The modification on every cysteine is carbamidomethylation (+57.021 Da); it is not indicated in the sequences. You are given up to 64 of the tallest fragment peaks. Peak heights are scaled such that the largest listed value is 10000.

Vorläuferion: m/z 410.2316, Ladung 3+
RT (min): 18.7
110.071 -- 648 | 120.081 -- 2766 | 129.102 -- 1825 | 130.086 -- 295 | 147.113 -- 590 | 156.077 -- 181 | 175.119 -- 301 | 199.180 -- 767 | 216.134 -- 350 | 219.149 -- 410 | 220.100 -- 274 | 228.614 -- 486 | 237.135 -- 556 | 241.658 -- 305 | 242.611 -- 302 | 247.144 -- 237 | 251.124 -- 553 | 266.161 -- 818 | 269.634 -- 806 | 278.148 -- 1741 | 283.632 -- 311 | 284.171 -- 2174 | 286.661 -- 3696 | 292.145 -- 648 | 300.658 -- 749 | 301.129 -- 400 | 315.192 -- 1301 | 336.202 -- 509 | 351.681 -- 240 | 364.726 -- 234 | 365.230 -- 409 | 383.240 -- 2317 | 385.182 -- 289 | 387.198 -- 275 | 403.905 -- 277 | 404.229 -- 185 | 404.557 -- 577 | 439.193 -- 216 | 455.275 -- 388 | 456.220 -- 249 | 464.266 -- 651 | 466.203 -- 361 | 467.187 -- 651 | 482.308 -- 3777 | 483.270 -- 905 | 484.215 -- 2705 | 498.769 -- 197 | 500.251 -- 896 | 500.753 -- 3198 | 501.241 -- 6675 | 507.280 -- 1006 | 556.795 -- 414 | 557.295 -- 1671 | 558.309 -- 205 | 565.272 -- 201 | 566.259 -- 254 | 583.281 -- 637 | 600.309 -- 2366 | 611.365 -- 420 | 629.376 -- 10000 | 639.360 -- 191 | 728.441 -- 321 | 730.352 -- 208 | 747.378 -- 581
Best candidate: SKGNNVFVVHK, probability 0.99
Modifications: none; Formula: C55H89N17O15; Theoretical neutral mass: 1227.6724 Da; Intensity explained: 71%; Observed mass: 1227.673 Da
Ion assignments: 147.113 [y1] | 284.171 [y2] | 383.240 [y3] | 482.308 [y4] | 241.658 [y4^2] | 629.376 [y5] | 315.192 [y5^2] | 728.441 [y6] | 364.726 [y6^2] | 507.280 [y9^2] | 216.134 [b2] | 387.198 [b4] | 501.241 [b5] | 251.124 [b5^2] | 600.309 [b6] | 300.658 [b6^2] | 747.378 [b7] | 129.102 [y1-H2O] | 130.086 [y1-NH3] | 266.161 [y2-H2O] | 365.230 [y3-H2O] | 498.769 [y9-NH3^2] | 484.215 [b5-NH3] | 242.611 [b5-NH3^2] | 583.281 [b6-NH3] | 292.145 [b6-NH3^2] | 730.352 [b7-NH3] | 404.229 [p-H2O^3] | 404.557 [p-NH3^3] | 219.149 [int(VF-CO)] | 237.135 [int(VH)] | 247.144 [int(VF)] | 336.202 [int(VVH)] | 385.182 [int(GNNV)] | 483.270 [int(FVVH)] | 110.071 [imm. H] | 120.081 [imm. F]

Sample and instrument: The sample: run type: standard. Fragmentation mode: HCD. Origin: chemical peptide synthesis.